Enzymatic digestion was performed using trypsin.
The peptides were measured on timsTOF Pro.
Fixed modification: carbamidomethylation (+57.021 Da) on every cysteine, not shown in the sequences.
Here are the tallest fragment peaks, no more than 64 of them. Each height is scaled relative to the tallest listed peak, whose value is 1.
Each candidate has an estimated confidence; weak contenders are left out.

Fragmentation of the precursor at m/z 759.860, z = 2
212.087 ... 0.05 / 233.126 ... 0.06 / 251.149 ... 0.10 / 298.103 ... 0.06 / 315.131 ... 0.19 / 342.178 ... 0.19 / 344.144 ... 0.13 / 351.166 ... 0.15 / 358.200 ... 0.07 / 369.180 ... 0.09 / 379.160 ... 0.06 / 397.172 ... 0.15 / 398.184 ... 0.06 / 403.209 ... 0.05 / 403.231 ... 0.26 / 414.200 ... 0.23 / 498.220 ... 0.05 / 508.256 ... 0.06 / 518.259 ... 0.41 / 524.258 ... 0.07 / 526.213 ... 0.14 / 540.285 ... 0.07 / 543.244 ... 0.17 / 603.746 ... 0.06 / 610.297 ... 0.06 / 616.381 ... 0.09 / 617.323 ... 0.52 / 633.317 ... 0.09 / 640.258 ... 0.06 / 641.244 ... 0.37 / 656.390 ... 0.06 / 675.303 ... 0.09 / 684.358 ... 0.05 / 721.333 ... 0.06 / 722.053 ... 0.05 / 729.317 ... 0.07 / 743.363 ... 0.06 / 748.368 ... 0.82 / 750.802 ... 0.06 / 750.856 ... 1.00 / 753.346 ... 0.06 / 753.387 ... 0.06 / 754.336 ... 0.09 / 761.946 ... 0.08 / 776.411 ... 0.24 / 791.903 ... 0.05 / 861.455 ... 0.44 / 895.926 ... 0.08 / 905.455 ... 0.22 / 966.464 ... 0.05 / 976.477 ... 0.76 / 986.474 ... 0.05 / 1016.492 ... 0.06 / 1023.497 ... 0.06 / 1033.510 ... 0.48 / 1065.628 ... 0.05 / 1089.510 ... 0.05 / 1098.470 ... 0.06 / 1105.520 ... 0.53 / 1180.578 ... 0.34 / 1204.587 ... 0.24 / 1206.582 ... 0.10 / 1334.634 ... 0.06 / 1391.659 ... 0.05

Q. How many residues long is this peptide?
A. It has 13 residues.

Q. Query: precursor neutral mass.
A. 1517.705 Da = 2 × (m/z − 1.00728).

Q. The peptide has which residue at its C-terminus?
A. R (arginine).

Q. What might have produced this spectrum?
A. QGEVEDLMVDVER
ID confidence: high
Other contenders: none close

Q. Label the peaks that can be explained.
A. 403.23 y3, 518.26 y4, 617.32 y5, 748.37 y6, 861.46 y7, 976.48 y8, 1105.52 y9, 1204.59 y10, 315.13 b3, 414.20 b4, 543.24 b5, 298.10 b3-NH3, 397.17 b4-NH3, 526.21 b5-NH3, 640.26 b6-H2O, 641.24 b6-NH3, 753.35 b7-H2O, 754.34 b7-NH3, 1098.47 b10-H2O, 750.86 parent-H2O^2+, 344.14 internal-VED

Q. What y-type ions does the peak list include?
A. y3, y4, y5, y6, y7, y8, y9 and y10.

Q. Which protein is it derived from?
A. Myosin heavy chain (EDS130_LOCUS17796, A0A814KYG7, Adineta ricciae), residues 1772 to 1784 (other genes whose proteins hold it: 52).

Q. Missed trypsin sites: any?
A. There are none.